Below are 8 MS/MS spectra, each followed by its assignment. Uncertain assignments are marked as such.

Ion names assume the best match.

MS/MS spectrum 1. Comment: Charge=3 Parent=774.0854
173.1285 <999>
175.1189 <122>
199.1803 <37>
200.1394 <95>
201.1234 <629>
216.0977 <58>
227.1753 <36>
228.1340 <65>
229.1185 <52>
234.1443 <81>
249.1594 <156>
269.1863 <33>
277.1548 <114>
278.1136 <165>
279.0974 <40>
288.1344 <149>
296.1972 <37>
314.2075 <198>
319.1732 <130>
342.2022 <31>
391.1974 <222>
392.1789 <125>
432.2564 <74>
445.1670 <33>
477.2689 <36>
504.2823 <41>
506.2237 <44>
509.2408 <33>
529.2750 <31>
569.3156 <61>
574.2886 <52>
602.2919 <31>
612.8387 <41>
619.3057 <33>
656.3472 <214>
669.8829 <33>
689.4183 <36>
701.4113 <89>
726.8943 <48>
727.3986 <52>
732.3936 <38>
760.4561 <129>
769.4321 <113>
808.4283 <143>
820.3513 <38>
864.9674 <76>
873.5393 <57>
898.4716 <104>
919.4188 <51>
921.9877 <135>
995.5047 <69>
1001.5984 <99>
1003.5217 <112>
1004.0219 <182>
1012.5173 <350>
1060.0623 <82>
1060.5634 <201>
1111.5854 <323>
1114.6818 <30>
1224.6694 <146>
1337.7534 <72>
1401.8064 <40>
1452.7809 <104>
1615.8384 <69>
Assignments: 173.1285: a2, 175.1189: y1, 199.1803: internal IL-CO, 200.1394: internal NL-CO, 201.1234: b2, 227.1753: internal IL, 228.1340: internal NL, 229.1185: internal DL, 249.1594: internal LY-CO, 277.1548: internal LY, 278.1136: internal YN, 279.0974: internal YD, 296.1972: b3-H2O, 314.2075: b3, 319.1732: y3, 342.2022: internal DLL, 391.1974: internal LYN, 392.1789: internal LYD, 432.2564: y4, 477.2689: b4, 504.2823: internal ILYN, 506.2237: internal NLYD, 569.3156: y5, 574.2886: b5-NH3, 612.8387: y11 2+, 656.3472: y6, 726.8943: y13 2+, 727.3986: y13 2+ M+1, 769.4321: y7, 808.4283: y14 2+, 864.9674: y15 2+, 898.4716: y8, 921.9877: y16 2+, 1003.5217: y17 2+, 1004.0219: y17 2+ M+1, 1012.5173: y9, 1060.0623: y18 2+, 1060.5634: y18 2+ M+1, 1111.5854: y10, 1224.6694: y11, 1337.7534: y12, 1452.7809: y13, 1615.8384: y14
Candidates:
1. SILYNLYDLLVNEISHIGSR at M+1, probability 99%

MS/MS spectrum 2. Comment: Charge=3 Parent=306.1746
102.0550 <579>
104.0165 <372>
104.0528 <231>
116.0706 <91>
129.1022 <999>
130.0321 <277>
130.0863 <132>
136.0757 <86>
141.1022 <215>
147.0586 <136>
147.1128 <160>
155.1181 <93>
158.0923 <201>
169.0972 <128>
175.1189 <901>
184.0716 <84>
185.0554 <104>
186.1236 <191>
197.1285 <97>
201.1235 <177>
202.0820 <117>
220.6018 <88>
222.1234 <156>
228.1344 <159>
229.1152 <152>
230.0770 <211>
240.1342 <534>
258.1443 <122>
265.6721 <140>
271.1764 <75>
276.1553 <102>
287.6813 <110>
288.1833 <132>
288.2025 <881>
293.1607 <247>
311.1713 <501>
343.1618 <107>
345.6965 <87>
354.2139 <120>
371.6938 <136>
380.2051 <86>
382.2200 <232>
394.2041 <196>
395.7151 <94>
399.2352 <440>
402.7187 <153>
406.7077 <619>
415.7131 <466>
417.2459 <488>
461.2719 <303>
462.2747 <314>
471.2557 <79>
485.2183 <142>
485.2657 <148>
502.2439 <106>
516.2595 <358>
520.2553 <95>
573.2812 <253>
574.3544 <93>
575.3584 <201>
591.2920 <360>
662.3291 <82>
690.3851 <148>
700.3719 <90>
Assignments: 102.0550: imm(E), 129.1022: y1-H2O, 130.0863: y1-NH3, 147.1128: y1, 228.1344: b2, 258.1443: y2-H2O, 276.1553: y2, 287.6813: y4 2+, 343.1618: b3, 461.2719: y3, 574.3544: y4
Candidates:
1. LNDIK(cam)EK, probability 40%

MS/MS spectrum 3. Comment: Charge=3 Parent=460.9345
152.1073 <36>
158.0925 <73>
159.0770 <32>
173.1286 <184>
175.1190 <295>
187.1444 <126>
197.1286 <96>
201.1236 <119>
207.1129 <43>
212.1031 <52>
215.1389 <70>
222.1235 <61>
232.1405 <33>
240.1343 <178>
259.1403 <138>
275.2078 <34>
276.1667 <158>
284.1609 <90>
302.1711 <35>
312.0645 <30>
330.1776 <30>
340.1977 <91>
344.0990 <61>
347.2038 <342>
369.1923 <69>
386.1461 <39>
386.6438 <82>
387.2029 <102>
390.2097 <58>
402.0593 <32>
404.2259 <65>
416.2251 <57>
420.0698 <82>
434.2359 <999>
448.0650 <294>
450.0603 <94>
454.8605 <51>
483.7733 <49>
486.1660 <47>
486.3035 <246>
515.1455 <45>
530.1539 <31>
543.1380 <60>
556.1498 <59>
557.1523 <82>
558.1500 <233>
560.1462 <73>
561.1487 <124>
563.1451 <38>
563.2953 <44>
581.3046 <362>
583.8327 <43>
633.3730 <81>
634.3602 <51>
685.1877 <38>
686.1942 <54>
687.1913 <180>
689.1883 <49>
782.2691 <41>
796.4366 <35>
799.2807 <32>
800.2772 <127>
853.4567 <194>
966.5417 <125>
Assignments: 187.1444: a2, 197.1286: b2-H2O, 215.1389: b2, 275.2078: y2, 284.1609: b3-H2O, 302.1711: b3, 390.2097: y6-NH3 2+, 483.7733: y8 2+, 486.3035: y4, 583.8327: y10 2+, 633.3730: y5, 634.3602: y11 2+, 796.4366: y6, 853.4567: y7, 966.5417: y8
Candidates:
1. LTSLLGYFPNKK, probability 99%

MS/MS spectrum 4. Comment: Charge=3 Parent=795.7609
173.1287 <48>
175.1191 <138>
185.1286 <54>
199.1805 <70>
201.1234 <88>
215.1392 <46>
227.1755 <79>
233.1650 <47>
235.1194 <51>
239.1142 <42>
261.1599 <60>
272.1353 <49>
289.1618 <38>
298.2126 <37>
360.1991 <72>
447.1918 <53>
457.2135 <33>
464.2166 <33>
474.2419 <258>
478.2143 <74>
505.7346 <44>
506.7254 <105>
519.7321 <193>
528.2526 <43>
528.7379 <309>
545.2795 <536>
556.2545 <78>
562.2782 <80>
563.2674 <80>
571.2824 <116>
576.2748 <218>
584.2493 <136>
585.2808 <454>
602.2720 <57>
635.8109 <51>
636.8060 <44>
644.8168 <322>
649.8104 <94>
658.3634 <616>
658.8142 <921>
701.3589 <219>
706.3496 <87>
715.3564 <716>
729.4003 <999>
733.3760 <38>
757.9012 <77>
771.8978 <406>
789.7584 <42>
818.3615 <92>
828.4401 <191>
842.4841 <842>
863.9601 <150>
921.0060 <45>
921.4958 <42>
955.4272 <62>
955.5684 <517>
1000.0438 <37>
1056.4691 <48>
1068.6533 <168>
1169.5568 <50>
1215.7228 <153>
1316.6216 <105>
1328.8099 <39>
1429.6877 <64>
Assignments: 173.1287: a2, 175.1191: y1, 185.1286: internal LA, 199.1805: internal II-CO, 201.1234: b2, 215.1392: internal TL, 227.1755: internal II, 233.1650: internal LF-CO, 235.1194: internal HP, 239.1142: internal HT, 261.1599: internal LF, 272.1353: y2-NH3, 289.1618: y2, 298.2126: internal ILA, 360.1991: y3, 447.1918: b4, 457.2135: y4-NH3, 474.2419: y4, 478.2143: b8 2+, 519.7321: b9-H2O 2+, 528.2526: y5-NH3, 528.7379: b9 2+, 545.2795: y5, 556.2545: a5, 576.2748: b10-H2O 2+, 584.2493: b5, 585.2808: b10 2+, 649.8104: b11-H2O 2+, 658.3634: y6, 658.8142: b11 2+, 706.3496: b12-H2O 2+, 715.3564: b12 2+, 729.4003: y7, 733.3760: internal PHHTLF, 771.8978: b13 2+, 789.7584: prec-NH3 3+, 818.3615: b7, 828.4401: b14 2+, 842.4841: y8, 863.9601: b15 2+, 955.4272: b8, 955.5684: y9, 1056.4691: b9, 1068.6533: y10, 1169.5568: b10, 1215.7228: y11, 1316.6216: b11, 1328.8099: y12
Candidates:
1. ISMDHPHHTLFIILALANANR at M+1, probability 99%

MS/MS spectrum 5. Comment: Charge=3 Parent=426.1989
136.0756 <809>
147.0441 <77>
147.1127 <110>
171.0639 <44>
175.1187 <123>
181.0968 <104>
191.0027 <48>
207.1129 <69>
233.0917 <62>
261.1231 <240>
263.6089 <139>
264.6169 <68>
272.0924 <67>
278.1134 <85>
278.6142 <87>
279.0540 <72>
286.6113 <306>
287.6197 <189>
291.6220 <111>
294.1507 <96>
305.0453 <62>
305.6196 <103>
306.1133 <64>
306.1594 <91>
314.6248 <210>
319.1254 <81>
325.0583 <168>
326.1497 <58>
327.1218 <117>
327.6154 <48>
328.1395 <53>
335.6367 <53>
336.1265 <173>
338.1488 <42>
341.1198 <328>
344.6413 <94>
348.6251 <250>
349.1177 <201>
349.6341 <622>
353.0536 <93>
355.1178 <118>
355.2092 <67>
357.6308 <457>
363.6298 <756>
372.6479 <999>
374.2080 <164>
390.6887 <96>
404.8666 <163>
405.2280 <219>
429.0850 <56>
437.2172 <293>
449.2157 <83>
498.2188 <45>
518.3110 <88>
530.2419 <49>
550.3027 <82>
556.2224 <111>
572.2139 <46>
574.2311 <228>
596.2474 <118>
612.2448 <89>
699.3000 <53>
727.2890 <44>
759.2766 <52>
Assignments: 136.0756: imm(Y), 175.1187: y1, 338.1488: y2, 404.8666: prec-CH4SO 3+, 437.2172: y3, 449.2157: b3, 550.3027: y4, 596.2474: b4, 727.2890: b5
Candidates:
1. YREM(ox)MIVM(diox)R, probability 35%
2. YREM(ox)M(diox)IVMR, probability 30%
3. YREMM(ox)IVM(diox)R, probability 5%

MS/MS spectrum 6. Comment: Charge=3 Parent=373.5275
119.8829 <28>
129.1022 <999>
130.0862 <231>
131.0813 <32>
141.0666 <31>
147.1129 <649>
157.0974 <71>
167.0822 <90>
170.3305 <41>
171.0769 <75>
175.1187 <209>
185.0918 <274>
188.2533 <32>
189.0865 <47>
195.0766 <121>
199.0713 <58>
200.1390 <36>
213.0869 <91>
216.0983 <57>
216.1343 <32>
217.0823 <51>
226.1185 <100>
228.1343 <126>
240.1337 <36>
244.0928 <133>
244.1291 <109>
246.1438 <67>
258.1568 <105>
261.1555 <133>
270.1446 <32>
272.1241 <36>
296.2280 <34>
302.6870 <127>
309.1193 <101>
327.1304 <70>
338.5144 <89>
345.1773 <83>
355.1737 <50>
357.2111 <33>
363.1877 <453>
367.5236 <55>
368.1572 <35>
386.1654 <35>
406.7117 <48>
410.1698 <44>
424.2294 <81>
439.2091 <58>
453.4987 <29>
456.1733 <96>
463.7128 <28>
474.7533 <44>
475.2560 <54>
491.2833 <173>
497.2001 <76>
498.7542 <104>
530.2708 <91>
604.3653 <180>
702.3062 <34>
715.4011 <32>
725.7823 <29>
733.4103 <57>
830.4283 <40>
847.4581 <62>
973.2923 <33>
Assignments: 129.1022: y1-H2O, 130.0862: y1-NH3, 147.1129: y1, 171.0769: b2, 189.0865: internal SE-CO, 199.0713: internal SE-H2O, 216.0983: internal TN, 216.1343: internal KS, 217.0823: internal SE, 244.0928: internal NE, 244.1291: a3, 246.1438: y4 2+, 272.1241: b3, 302.6870: y5 2+, 345.1773: y3-H2O, 363.1877: y3, 367.5236: prec-H2O 3+, 368.1572: b4-H2O, 386.1654: b4, 424.2294: y7 2+, 474.7533: y8 2+, 491.2833: y4, 497.2001: b5-H2O, 604.3653: y5, 715.4011: y6-H2O, 733.4103: y6, 830.4283: y7-NH3, 847.4581: y7
Candidates:
1. S(-h2o)TTNELKSEK, probability 40%
2. ST(-h2o)TNELKSEK, probability 40%
3. STT(-h2o)NELKSEK, probability 10%

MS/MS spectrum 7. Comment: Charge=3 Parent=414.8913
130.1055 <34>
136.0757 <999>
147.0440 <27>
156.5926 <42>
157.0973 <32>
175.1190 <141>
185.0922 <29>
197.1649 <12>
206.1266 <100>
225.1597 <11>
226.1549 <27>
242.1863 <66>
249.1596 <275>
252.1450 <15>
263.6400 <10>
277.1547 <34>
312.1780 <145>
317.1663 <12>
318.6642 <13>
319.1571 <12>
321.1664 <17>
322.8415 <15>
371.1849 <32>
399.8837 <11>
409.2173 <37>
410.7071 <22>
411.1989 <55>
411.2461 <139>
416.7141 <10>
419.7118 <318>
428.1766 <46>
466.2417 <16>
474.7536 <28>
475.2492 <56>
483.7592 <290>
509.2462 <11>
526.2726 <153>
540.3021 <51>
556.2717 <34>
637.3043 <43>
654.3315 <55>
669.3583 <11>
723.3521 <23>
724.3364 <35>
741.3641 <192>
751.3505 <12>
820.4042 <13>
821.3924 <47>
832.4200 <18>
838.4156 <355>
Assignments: 136.0757: imm(Y), 156.5926: y2 2+, 157.0973: internal PS-CO, 175.1190: y1, 185.0922: internal PS, 206.1266: y3 2+, 226.1549: internal KP, 242.1863: internal LK, 249.1596: a2, 263.6400: y4 2+, 277.1547: b2, 312.1780: y2, 318.6642: y5-H2O 2+, 319.1571: y5-NH3 2+, 322.8415: y8 3+, 371.1849: y6 2+, 409.2173: prec-NH3 3+, 410.7071: y7-H2O 2+, 411.1989: y7-NH3 2+, 411.2461: y3, 416.7141: b7 2+, 419.7118: y7 2+, 428.1766: internal PSQD, 474.7536: y8-H2O 2+, 475.2492: y8-NH3 2+, 483.7592: y8 2+, 509.2462: y4-NH3, 526.2726: y4, 540.3021: y9 2+, 637.3043: y5-NH3, 654.3315: y5, 723.3521: y6-H2O, 724.3364: y6-NH3, 741.3641: y6, 820.4042: y7-H2O, 821.3924: y7-NH3, 832.4200: b7, 838.4156: y7
Candidates:
1. YLKPSQDVHR, probability 99%

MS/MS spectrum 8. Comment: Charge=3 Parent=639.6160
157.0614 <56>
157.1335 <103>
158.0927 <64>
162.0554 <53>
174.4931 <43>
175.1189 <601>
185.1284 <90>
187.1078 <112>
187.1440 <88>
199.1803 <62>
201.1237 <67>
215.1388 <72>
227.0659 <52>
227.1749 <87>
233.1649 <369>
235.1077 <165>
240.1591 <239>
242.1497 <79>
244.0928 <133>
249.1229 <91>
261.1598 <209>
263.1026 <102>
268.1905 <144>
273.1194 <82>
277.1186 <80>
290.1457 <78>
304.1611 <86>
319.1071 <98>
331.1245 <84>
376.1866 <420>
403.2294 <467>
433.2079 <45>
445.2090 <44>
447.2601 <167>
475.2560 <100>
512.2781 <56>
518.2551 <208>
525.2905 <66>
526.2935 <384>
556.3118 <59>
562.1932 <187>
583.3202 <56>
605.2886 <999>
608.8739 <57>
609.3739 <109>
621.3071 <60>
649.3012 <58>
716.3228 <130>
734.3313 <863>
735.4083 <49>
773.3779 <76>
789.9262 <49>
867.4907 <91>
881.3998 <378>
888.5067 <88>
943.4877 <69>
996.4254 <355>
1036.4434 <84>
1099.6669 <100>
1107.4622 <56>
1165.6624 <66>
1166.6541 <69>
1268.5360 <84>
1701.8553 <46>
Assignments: 158.0927: y1-NH3, 175.1189: y1, 233.1649: a2, 235.1077: internal FD-CO, 244.0928: internal QD, 249.1229: internal FE-CO, 261.1598: b2, 263.1026: internal FD, 273.1194: y2-NH3, 277.1186: internal FE, 290.1457: y2, 319.1071: internal C(pam)GS, 331.1245: internal SQD, 376.1866: b3, 403.2294: y3, 447.2601: a4, 475.2560: b4, 518.2551: y4, 605.2886: y5, 621.3071: a5, 649.3012: b5, 716.3228: y6-H2O, 734.3313: y6, 881.3998: y7, 996.4254: y8, 1036.4434: b9, 1107.4622: y9-NH3, 1268.5360: y11
Candidates:
1. LFDVC(pam)GSQDFESDLDR, probability 90%

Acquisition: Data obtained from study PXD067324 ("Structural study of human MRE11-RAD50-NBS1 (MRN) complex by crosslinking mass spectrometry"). organism=Homo sapiens. Digestion: trypsin. These spectra were measured on Orbitrap Exploris 480. Note that fragments of known charge are reported as if singly charged.